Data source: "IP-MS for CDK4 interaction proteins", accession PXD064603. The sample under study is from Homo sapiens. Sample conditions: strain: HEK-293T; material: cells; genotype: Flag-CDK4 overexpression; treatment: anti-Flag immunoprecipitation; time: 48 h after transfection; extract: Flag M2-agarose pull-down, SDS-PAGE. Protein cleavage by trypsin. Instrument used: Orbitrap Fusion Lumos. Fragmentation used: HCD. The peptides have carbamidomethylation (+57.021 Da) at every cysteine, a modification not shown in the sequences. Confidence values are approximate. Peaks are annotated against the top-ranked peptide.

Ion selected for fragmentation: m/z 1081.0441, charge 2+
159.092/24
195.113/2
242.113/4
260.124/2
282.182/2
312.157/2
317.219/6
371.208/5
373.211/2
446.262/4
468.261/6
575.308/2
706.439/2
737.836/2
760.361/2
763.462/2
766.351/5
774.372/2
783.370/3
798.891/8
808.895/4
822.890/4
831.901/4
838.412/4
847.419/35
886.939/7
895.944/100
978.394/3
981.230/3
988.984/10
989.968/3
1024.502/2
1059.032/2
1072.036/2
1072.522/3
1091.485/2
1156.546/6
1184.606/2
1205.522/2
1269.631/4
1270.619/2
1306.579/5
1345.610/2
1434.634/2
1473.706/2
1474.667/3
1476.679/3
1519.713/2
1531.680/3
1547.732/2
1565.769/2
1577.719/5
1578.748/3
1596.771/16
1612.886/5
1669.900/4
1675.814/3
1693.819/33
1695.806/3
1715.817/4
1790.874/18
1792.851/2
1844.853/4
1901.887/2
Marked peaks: none
Interpretation: unknown
Precursor neutral mass: 2160.074 Da